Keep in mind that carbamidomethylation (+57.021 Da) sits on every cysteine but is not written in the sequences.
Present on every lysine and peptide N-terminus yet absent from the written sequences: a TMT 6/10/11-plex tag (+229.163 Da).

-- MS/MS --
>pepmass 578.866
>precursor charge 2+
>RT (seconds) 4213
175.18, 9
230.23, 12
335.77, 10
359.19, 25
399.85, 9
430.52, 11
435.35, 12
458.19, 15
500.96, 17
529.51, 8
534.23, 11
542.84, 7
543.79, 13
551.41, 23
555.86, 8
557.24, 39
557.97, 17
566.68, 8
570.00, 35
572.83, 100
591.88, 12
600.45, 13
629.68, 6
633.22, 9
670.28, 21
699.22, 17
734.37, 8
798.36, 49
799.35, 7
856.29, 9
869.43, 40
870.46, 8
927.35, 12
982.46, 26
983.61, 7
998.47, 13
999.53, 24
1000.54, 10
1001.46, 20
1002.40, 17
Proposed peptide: EVVIQAIR, 99%
Mods: only the fixed ones
Theoretical neutral mass: 1155.7178 Da
Bond coverage: 6 of 7
Protein match: Rap guanine nucleotide exchange factor 2 (Rapgef2, Q8CHG7)
Location: 632-639
Species: Mus musculus
Residues the ladder does not order: Q5-A6
Labelled peaks:
  798.36 y7 or b5
  869.43 b6
  557.24 b3
  570.00 precursor-H2O^2
  982.46 b7
  359.19 y3 or b1
  670.28 b4
  699.22 y6
  458.19 b2
  600.45 y5
  175.18 y1
  399.85 y7^2
  529.51 a3
  870.46 b6 M+1
  983.61 b7 M+1

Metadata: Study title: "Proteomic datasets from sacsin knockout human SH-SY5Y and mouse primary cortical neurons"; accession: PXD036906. Sample organism: Mus musculus. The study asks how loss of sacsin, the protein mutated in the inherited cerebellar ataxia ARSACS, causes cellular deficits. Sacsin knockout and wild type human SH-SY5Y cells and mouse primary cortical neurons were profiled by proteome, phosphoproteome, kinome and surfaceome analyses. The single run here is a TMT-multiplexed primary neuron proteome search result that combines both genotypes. Protein digestion was performed with trypsin. Precursor fragmentation: CID. MS2 resolution: low (0.5 m/z tolerance).